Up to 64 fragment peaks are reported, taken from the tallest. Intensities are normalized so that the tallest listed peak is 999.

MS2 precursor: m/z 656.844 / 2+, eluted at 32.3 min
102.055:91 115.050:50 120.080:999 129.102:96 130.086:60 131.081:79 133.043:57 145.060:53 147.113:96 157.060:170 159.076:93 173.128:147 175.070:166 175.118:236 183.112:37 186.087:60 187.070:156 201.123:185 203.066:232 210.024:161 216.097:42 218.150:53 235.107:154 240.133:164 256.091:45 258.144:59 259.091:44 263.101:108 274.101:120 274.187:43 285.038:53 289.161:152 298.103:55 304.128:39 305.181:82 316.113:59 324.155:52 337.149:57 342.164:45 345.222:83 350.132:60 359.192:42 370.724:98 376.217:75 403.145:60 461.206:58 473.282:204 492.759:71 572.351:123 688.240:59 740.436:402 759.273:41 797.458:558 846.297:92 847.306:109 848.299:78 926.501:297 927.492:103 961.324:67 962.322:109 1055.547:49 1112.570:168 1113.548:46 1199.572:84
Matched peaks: 175.12 = y1 +R; 274.19 = y2 +V; 345.22 = y3 +A; 473.28 = y4 +Q; 572.35 = y5 +V; 740.44 = y7 +PA; 370.72 = y7++; 797.46 = y8 +G; 926.50 = y9 +E; 1055.55 = y10 +E; 1112.57 = y11 +G; 201.12 = b2 +LS; 258.14 = b3 +G; 183.11 = b2-H2O; 240.13 = b3-H2O; 173.13 = a2; 256.09 = internal SGE-H2O; 274.10 = internal SGE; 298.10 = internal GEE-H2O; 316.11 = internal GEE; 403.15 = internal SGEE; 102.06 = Imm-E
Suggested sequence: LSGEEGPAVQAVR
Confidence: high, 99%
Runners-up: none close
Theoretical neutral mass: 1311.6783 Da; Source protein: Putative pre-16S rRNA nuclease (yqgF, A0A0K2GDI2); Protein positions: 65-77; Organism: Nitrospira moscoviensis; Stretches of unproven order: L1-S2, P7-A8

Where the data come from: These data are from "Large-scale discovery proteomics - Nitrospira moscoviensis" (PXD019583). The biological source of the sample is Nitrospira moscoviensis. Sample details: run type: fraction series; strain: M-1; genome: NZ_CP011801.1; material: cells; medium: NOB mineral salts medium with nitrite; setting: membrane bioreactor, steady state; extract: soluble protein fraction, high pH reversed-phase fractionated; fraction: high pH fraction 2. Protease used: trypsin. Instrument for these spectra: Q Exactive.